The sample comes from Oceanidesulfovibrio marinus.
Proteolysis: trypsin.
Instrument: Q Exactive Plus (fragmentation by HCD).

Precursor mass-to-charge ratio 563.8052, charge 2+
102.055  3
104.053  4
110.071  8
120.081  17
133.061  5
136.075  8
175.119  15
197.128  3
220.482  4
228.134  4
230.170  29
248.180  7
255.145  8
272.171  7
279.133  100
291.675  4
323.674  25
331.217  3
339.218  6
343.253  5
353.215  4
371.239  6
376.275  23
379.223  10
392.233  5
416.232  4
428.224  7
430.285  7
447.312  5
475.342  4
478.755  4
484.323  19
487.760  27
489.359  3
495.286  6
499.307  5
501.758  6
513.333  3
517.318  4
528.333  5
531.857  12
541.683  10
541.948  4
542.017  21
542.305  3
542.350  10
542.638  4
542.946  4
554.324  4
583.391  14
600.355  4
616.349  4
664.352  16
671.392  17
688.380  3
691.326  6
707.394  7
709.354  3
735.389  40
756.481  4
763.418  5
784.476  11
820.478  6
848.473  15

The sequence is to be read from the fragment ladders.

The precursor ion at m/z 563.8052 carries charge 2+, so its neutral mass is 1125.596 Da.

b ions: N-terminus first, starting mass one proton (1.007):
b1 331.217: +330.210 = T with the terminal +229.16
b2 430.285: +99.068 = V
b3 517.318: +87.033 = S
b4 664.352: +147.034 = M(+15.99)
b5 735.389: +71.037 = A
b6 848.473: +113.084 = L/I
Final b -> MH+ less water: 260.12 = possibly L/I + M(+15.99), or P + Y (order not shown)

Reading, N- to C-terminus: [+229.1629]-TVSM[+15.9949]AL[260.12 Da] (unresolved stretches are given as masses). L = Leu or Ile.

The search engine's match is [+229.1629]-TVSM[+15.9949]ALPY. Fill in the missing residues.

260.12 Da is PY, whose residues add up to 260.116.
Total: 1125.594 Da calculated, 1125.596 Da from the precursor.

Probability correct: 0.99
Ions assigned: 279.13 -> y2, 735.39 -> b5, 230.17 -> tag ion, 671.39 -> b5-CH4SO, 664.35 -> b4, 848.47 -> b6, 784.48 -> b6-CH4SO, 136.08 -> immonium Y, 430.29 -> b2, 707.39 -> a5, 820.48 -> a6, 499.31 -> b3-H2O, 600.36 -> b4-CH4SO, 517.32 -> b3, 104.05 -> immonium M, 331.22 -> b1